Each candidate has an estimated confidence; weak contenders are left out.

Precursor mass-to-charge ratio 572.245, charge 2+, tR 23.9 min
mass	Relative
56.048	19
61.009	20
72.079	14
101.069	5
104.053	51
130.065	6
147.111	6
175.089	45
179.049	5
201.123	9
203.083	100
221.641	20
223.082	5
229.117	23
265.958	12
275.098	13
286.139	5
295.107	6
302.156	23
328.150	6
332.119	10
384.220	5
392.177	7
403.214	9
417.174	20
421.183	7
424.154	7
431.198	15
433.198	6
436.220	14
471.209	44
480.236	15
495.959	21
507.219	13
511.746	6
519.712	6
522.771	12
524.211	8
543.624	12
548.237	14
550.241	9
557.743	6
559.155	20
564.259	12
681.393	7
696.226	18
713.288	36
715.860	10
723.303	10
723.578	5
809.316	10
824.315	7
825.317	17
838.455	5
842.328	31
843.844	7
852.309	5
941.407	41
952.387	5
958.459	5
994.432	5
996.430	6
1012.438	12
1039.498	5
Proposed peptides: {"MAVEYENC(+57.02)K": "very strong"}
PTMs: carbamidomethylation on C8
Calculated mass: 1142.4736 Da
Share of listed intensity explained: 53%
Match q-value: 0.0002
Neutral mass: 1142.475 Da
Marked peaks: 147.111 y1 | 421.183 y3 | 713.288 y5 | 842.328 y6 | 941.407 y7 | 471.209 y7^2 | 1012.438 y8 | 203.083 b2 | 302.156 b3 | 431.198 b4 | 723.303 b6 | 824.315 y6-H2O | 825.317 y6-NH3 | 994.432 y8-H2O | 175.089 a2 | 201.123 int. VE-CO | 229.117 int. VE | 72.079 immonium V | 104.053 immonium M

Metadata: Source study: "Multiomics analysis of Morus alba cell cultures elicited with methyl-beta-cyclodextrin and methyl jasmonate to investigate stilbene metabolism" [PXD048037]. Species: Morus alba. Conditions of this sample: material: suspension culture cells; extract: total protein, phenol extraction, tryptic digest. Protein cleavage by trypsin. Acquisition details: instrument 6550 iFunnel Q-TOF LC/MS, fragmentation CID.